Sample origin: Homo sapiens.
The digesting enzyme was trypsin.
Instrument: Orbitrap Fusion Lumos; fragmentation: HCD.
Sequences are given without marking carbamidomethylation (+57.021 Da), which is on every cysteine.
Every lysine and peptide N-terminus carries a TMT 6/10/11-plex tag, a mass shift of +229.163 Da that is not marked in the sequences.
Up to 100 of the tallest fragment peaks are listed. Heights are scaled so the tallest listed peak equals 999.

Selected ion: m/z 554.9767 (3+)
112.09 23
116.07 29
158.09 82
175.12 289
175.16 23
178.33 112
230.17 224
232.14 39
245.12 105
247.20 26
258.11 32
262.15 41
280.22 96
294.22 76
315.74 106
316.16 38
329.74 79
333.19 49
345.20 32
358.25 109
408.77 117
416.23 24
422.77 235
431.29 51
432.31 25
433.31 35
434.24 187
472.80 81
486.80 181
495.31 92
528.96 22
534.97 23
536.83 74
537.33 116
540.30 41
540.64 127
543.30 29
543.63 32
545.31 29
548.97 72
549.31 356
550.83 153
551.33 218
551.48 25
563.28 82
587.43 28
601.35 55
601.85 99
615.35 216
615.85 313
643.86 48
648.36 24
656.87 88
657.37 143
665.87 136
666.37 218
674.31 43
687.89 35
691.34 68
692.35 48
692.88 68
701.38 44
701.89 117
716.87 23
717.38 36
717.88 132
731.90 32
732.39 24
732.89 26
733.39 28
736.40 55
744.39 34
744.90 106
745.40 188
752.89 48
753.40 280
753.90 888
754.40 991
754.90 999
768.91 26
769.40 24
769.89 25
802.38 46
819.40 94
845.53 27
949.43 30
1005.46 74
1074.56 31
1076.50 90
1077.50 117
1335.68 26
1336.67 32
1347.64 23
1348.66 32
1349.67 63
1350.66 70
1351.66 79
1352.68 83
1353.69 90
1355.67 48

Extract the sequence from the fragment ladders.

Precursor record: m/z 554.9767 | charge 3+ | neutral mass 1661.908 Da.

Series: y; read from: C-terminus; start: water plus a proton (19.018):
y1 175.12: +156.10 = R
y2 262.15: +87.03 = S
y3 333.19: +71.04 = A
y4 434.24: +101.05 = T
y5 563.28: +129.04 = E
y6 691.34: +128.06 = Q
y7 819.40: +128.06 = Q
y(n) 1005.46: +186.06 = a gap (could be W, or A + D, or E + G, in either order)
y(n) 1076.50: +71.04 = A
Delta (MH+ - last y): 586.42 = K(+229.16) with the terminal +229.16

These singly charged ions give only part of the sequence: KA<gap 186.06>QQETASR.

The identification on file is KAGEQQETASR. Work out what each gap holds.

Gap 186.06 -> GE (186.064)
Calculated mass 1661.910 Da; observed 1661.908 Da.

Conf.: 99%
Peak identities:
549.31 prec-NH3+++
615.85 b7++ isotope
175.12 y1
422.77 b4++
230.17 cleaved tag
666.37 b8++ isotope
615.35 b7++
434.24 y4
486.80 b5++
550.83 b6++
665.87 b8++
1077.50 y10 isotope
358.25 b3++
245.12 y2-NH3
819.40 y7
1076.50 y10
656.87 b8-H2O++
563.28 y5
158.09 y1-NH3
329.74 b2++
294.22 b1++
1005.46 y9
548.97 prec-H2O+++
691.34 y6
736.40 b10-NH3++
333.19 y3
802.38 y7-NH3
701.38 b9++
674.31 y6-NH3
262.15 y2
316.16 y3-NH3
258.11 int. AGE
587.43 b1
416.23 y4-H2O
112.09 imm R-NH3